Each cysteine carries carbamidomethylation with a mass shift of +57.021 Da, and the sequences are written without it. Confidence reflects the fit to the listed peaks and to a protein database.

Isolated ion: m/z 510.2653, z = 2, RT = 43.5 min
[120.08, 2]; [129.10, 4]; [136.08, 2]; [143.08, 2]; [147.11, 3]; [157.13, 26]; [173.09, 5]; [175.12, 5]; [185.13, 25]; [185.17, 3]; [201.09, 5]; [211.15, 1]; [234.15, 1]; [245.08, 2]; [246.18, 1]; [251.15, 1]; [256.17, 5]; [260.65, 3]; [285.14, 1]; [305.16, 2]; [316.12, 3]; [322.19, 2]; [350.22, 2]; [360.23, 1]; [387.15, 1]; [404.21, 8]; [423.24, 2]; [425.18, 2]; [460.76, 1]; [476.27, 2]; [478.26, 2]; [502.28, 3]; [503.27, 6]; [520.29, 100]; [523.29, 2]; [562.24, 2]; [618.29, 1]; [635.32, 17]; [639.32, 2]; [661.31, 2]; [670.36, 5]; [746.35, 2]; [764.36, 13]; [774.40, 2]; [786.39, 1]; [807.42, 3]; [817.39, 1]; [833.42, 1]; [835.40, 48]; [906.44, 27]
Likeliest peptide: LAAEDPTFR 0.99
Elemental formula: C45H70N12O15; Precursor error: +7.5 ppm; Explained intensity: 85%; Bonds covered: 8 of 8; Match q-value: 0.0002
Interpreted peaks: 175.12 is y1, 322.19 is y2, 423.24 is y3, 520.29 is y4, 260.65 is y4(2+), 635.32 is y5, 764.36 is y6, 835.40 is y7, 906.44 is y8, 185.13 is b2, 256.17 is b3, 305.16 is y2-NH3, 502.28 is y4-H2O, 503.27 is y4-NH3, 618.29 is y5-NH3, 746.35 is y6-H2O, 817.39 is y7-H2O, 157.13 is a2, 143.08 is int. AA, 173.09 is int. AE-CO, 201.09 is int. AE, 245.08 is int. ED, 316.12 is int. AED, 387.15 is int. AAED, 120.08 is F immonium
Likely interfering peptide: VLHFYNVK [z=2] - 147.11 is y1, 246.18 is y2, 350.22 is b3, 360.23 is y3, 523.29 is y4, 670.36 is y5, 774.40 is b6, 807.42 is y6

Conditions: Proteins were subjected to digestion with trypsin. Instrument: Orbitrap Fusion Lumos, HCD.